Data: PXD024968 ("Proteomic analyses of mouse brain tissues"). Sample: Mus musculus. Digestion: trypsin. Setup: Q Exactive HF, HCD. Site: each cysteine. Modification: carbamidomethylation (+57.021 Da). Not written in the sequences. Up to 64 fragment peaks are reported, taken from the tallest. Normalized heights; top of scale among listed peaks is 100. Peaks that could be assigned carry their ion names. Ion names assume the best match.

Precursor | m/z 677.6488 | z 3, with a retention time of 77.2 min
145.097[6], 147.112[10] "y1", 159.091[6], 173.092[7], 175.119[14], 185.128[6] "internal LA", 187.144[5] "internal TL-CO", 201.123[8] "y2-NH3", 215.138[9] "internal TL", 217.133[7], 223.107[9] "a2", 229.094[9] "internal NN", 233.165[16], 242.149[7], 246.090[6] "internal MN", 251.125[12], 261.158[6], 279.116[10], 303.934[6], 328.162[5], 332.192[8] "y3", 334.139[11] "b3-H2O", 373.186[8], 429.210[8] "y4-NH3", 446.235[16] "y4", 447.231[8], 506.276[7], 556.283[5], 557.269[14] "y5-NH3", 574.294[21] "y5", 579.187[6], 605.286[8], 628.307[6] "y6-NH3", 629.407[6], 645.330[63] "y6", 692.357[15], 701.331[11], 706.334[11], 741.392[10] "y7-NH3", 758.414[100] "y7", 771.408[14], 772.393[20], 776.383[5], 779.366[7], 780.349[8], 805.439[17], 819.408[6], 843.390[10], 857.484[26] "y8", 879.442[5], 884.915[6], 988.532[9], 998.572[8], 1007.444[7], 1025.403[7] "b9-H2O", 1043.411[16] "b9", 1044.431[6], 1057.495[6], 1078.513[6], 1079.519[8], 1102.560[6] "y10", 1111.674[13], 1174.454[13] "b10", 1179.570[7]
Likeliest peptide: YSTLMDSMNMVLAQNNAK - 0.99
Modified residues: none; Elemental formula: C84H139N23O29S3; Calculated mass: 2029.9271 Da; Precursor error: -1.3 ppm; Share of listed intensity explained: 52%; Cleavages seen: 9 of 17; Protein: Nebulin (Neb, A0A571BF58); Protein positions: 1964-1981; Organism: Mus musculus; Precursor neutral mass: 2029.925 Da